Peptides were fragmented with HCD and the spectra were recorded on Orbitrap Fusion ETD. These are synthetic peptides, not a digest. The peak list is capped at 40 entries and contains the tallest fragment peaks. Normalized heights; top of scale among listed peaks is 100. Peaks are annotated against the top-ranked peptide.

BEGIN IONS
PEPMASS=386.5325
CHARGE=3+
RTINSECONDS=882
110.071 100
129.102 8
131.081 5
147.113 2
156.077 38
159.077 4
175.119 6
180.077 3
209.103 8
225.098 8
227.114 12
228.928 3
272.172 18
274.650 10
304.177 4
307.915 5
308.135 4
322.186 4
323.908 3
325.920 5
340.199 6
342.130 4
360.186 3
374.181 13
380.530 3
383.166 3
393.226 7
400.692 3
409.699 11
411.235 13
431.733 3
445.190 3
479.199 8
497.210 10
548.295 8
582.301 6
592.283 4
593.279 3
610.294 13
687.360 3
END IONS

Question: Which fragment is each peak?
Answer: 156.08: y1; 227.11: y2; 340.20: y3; 411.24: y4; 548.30: y5; 274.65: y5^2; 431.73: y8^2; 225.10: b2; 383.17: b4; 497.21: b5; 610.29: b6; 374.18: b7^2; 409.70: b8^2; 209.10: y2-H2O; 322.19: y3-H2O; 393.23: y4-H2O; 479.20: b5-H2O; 592.28: b6-H2O; 400.69: b8-H2O^2; 582.30: a6; 380.53: precursor-H2O^3; 131.08: internal SA-CO; 159.08: internal SA; 110.07: imm. H; 593.28: b6-H2O+i

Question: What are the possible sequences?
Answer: HSASNLHALAH, secure, 99%

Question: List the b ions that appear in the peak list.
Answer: b2, b4, b5, b6, b7 and b8.

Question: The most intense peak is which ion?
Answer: At m/z 110.071: imm. H, corresponding to the immonium ion of histidine.